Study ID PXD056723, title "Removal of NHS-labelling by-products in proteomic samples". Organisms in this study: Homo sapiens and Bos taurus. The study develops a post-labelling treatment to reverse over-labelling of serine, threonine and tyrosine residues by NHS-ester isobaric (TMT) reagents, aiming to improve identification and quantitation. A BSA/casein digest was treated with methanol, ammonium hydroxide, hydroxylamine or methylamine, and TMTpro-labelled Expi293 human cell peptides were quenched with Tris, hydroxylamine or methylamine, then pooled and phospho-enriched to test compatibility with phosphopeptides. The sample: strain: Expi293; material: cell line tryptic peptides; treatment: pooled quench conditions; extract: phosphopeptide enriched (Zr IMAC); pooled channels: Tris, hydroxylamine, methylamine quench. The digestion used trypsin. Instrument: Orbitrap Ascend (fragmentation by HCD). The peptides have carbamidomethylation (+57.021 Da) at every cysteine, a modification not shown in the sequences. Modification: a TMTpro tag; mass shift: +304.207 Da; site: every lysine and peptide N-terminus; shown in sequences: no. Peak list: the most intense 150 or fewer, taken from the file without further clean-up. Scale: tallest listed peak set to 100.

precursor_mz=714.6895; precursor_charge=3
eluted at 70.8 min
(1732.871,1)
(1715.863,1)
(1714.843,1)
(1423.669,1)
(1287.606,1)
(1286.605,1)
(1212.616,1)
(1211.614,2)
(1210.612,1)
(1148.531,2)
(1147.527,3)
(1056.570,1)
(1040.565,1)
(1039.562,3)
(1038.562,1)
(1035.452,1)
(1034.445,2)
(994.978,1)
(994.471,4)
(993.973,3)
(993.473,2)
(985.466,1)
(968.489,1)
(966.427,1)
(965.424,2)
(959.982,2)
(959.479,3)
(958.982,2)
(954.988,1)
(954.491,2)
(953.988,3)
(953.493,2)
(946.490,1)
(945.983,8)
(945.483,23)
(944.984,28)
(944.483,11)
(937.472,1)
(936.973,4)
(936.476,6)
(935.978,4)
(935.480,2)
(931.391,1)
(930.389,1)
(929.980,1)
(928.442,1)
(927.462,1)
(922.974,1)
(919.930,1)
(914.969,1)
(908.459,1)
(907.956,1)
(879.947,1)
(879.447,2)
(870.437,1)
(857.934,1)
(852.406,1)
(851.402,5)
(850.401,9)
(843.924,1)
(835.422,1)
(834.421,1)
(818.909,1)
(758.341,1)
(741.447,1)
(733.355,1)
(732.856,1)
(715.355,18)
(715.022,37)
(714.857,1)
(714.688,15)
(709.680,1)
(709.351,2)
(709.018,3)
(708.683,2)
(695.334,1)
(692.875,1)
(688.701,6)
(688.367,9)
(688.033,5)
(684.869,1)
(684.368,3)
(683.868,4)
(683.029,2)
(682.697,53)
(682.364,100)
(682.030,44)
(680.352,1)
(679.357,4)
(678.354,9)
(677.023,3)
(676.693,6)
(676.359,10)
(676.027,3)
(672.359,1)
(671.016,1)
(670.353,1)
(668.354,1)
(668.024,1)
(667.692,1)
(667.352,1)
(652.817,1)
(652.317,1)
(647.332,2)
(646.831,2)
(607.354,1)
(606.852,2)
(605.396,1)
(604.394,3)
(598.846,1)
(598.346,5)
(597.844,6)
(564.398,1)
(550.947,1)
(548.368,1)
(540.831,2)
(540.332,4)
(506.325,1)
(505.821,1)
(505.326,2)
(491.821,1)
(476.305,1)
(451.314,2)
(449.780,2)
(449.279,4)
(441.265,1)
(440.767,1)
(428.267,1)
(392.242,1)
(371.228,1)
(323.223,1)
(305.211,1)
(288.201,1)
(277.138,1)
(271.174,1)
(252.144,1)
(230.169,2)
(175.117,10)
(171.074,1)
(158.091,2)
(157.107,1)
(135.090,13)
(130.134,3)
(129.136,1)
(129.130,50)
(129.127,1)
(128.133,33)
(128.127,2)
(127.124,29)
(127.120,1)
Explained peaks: 175.117 is y1 +R, 288.201 is y2 +L, 678.354 is y6, 850.401 is y8 +GD, 965.424 is y9 +D, 392.242 is b1 +S, 505.326 is b2 +L, 604.394 is b3 +V, 741.447 is b4 +H, 371.228 is b4++, 449.279 is b5++ +R, 505.821 is b6++ +L, 646.831 is b8++ +S(ph)D, 732.856 is b10++ +GD, 157.107 is y1-H2O, 158.091 is y1-NH3, 271.174 is y2-NH3, 1034.445 is y10-H3PO4, 1147.527 is y11-H3PO4, 652.317 is y12-H3PO4++, 440.767 is b5-NH3++, 540.332 is b7-H3PO4++, 597.844 is b8-H3PO4++, 683.868 is b10-H3PO4++, 935.480 is b15-H3PO4++, 682.030 is precursor-H3PO4+++, 708.683 is precursor-H2O+++, 714.688 is precursor+++, 305.211 is cleaved tag, 127.120 is tag reporter, 127.124 is tag reporter, 128.127 is tag reporter, 128.133 is tag reporter, 129.127 is tag reporter, 129.130 is tag reporter, 129.136 is tag reporter, 130.134 is tag reporter, 441.265 is b5-NH3++ M+1, 449.780 is b5++ M+1, 506.325 is b6++ M+1, 540.831 is b7-H3PO4++ M+1, 598.346 is b8-H3PO4++ M+1, 598.846 is b8-H3PO4++ M+2, 605.396 is b3 M+1, 647.332 is b8++ M+1, 652.817 is y12-H3PO4++ M+1, 679.357 is y6 M+1, 682.364 is precursor-H3PO4+++ M+1, 682.697 is precursor-H3PO4+++ M+2, 683.029 is precursor-H3PO4+++ M+3, 684.368 is b10-H3PO4++ M+1, 684.869 is b10-H3PO4++ M+2, 709.018 is precursor-H2O+++ M+1, 709.351 is precursor-H2O+++ M+2, 709.680 is precursor-H2O+++ M+3, 715.022 is precursor+++ M+1, 715.355 is precursor+++ M+2, 733.355 is b10++ M+1, 851.402 is y8 M+1, 852.406 is y8 M+2, 935.978 is b15-H3PO4++ M+1, 936.476 is b15-H3PO4++ M+2, 936.973 is b15-H3PO4++ M+3, 966.427 is y9 M+1, 1035.452 is y10-H3PO4 M+1, 1148.531 is y11-H3PO4 M+1
Possible peptides:
1. SLVHRLS(ph)DGDMTSALR	99%
PTMs: phosphorylation on S7 | Calculated monoisotopic mass: 2141.0625 Da | Mass error: -7.4 ppm | Intensity explained: 72% | Bond coverage: 11 of 15 | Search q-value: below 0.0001 | Protein: ATR-interacting protein (ATRIP, Q8WXE1) | Taxon: Homo sapiens | Neutral mass: 2141.047 Da